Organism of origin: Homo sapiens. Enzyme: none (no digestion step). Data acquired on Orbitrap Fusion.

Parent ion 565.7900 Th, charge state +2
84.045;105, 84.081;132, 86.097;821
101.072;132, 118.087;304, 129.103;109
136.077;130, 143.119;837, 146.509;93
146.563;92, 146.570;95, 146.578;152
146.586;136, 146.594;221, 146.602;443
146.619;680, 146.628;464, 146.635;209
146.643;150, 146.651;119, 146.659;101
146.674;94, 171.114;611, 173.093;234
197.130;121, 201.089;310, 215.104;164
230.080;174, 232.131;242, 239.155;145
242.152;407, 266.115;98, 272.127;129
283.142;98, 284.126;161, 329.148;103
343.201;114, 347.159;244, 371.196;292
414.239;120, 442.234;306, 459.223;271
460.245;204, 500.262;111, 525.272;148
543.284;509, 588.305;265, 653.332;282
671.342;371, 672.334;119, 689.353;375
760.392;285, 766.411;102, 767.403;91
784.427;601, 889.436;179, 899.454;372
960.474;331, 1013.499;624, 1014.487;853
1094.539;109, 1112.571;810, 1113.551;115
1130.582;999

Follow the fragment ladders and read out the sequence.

The neutral mass calculated from the precursor m/z 565.7900 and charge 2+ is 1129.565 Da.

y series, C-terminal end first, starting from the mass of water plus a proton (19.018):
y1 118.087: +99.069 = V
y2 232.131: +114.044 = N
y3 347.159: +115.028 = D
y4 460.245: +113.086 = L/I
y5 588.305: +128.060 = Q
y6 689.353: +101.048 = T
y7 760.392: +71.039 = A
y8 889.436: +129.044 = E
y9 960.474: +71.038 = A
Mass difference, last y ion to MH+: 170.10 = a gap that may be A + V, or G + L/I (this step gives no order)

Take a proton (1.007) as the start and read the b series from the N-terminus:
b2 171.114: +170.107 = a gap that may be A + V, or G + L/I (this step gives no order)
b3 242.152: +71.038 = A
b4 371.196: +129.044 = E
b5 442.234: +71.038 = A
b6 543.284: +101.050 = T
b7 671.342: +128.058 = Q
b8 784.427: +113.085 = L/I
b9 899.454: +115.027 = D
b10 1013.499: +114.045 = N
From: last b ion; to: whole peptide (MH+ - H2O); difference: 99.06 = V

These steps get as far as [170.107]AEATQLDNV, leaving the gaps open. Each L may be isoleucine.

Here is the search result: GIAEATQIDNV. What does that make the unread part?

170.107 = GI (calculated 170.106)
The peptide's calculated mass is 1129.562 Da.

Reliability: 99%
Peaks accounted for: imm(E-H2O) = 84.05, imm(L/I) = 86.10, imm(Q) = 101.07, y1 = 118.09, a2 = 143.12, b2 = 171.11, AT internal = 173.09, AE internal = 201.09, y2-NH3 = 215.10, DN internal = 230.08, y2 = 232.13, b3 = 242.15, AEA internal = 272.13, y3-H2O = 329.15, a4 = 343.20, y3 = 347.16, b4 = 371.20, a5 = 414.24, b5 = 442.23, y4 = 460.25, b6-H2O = 525.27, b6 = 543.28, y5 = 588.31, b7-H2O = 653.33, b7 = 671.34, y6 = 689.35, y7 = 760.39, b8-H2O = 766.41, b8-NH3 = 767.40, b8 = 784.43, y8 = 889.44, b9 = 899.45, y9 = 960.47, b10 = 1013.50, precursor = 1130.58